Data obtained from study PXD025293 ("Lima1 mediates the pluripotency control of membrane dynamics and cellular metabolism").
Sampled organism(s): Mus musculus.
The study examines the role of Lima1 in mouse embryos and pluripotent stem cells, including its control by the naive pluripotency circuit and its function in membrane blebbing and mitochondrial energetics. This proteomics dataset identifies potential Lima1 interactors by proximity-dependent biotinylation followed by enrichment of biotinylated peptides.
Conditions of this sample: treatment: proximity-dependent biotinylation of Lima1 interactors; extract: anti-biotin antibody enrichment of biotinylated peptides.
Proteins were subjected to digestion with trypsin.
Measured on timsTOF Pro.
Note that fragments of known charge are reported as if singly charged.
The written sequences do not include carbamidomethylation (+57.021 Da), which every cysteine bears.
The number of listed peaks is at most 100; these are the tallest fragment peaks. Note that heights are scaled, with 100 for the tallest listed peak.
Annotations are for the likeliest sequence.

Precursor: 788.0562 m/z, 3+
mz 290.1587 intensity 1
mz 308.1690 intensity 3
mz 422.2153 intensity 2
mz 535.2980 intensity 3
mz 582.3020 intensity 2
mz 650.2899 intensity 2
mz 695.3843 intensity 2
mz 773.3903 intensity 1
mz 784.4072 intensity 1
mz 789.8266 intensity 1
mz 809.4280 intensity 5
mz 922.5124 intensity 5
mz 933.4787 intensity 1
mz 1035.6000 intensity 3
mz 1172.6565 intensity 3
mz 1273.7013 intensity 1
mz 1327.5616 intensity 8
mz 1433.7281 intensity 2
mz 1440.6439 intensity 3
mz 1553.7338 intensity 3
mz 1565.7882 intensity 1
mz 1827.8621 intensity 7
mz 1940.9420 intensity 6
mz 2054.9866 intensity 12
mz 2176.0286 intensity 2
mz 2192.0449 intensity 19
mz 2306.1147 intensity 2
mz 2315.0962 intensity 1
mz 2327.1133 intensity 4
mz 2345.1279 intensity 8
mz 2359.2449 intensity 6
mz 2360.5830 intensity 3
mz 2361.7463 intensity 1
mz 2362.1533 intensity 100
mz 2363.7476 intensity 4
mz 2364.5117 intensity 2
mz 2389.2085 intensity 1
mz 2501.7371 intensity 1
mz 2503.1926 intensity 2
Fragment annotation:
- y4, 582.30
- y5 +L, 695.38
- y6 +N, 809.43
- y7 +L, 922.51
- y8 +I, 1035.60
- y9 +H, 1172.66
- y10 +T, 1273.70
- y11 +C, 1433.73
- y14 +CAY, 1827.86
- y15 +L, 1940.94
- y16 +N, 2054.99
- y17 +H, 2192.04
- b3 +GLH, 308.17
- b4 +N, 422.22
- b5 +L, 535.30
- b11, 1327.56
- b12 +I, 1440.64
- b13 +L, 1553.73
- b3-H2O, 290.16
- prec, 2362.15
Shortlist:
1. GLHNLCAYCTHILNLYFPR 0.99
Chemical formula: C107H160N30O27S2
Mass error: -1.8 ppm
Backbone bonds with an ion: 12 of 18
From protein: Metaxin-1 (Mtx1, P47802)
Organism: Mus musculus
Order not fixed by the main ion series: G1-L2, C6-Y8, Y16-R19